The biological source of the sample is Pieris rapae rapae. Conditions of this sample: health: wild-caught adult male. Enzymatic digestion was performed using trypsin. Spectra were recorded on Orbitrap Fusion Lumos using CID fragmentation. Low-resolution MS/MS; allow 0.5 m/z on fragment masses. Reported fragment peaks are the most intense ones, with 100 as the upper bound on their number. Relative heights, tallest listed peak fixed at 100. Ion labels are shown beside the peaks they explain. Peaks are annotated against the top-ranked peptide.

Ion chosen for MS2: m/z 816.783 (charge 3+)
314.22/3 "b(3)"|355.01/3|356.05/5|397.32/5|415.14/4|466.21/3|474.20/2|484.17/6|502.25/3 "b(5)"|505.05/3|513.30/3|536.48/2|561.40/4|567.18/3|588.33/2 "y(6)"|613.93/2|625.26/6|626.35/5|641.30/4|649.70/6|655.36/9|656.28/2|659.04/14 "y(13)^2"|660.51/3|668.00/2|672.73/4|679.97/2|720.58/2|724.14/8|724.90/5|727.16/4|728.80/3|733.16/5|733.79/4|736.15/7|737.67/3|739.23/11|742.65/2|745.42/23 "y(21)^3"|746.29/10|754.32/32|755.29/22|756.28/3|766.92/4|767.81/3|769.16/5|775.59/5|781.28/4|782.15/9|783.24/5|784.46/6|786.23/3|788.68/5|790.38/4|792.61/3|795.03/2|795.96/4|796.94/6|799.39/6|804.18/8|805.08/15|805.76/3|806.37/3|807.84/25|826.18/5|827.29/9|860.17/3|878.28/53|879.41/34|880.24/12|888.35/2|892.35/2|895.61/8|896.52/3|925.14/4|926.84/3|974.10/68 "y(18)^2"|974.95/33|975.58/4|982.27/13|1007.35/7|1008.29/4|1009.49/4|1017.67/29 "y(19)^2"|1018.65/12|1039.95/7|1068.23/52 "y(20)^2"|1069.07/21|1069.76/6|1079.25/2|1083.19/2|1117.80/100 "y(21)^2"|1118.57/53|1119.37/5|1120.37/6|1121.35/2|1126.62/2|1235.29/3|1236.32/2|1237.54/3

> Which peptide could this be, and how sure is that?
TIVTSPEIYKPVGPYSQAILSGK
Confidence in the match: 99%

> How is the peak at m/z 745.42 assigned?
The m/z 745.42 peak is y(21)^3, meaning the last 21 residues (VTSPEIYKPVGPYSQAILSGK), charge 3+.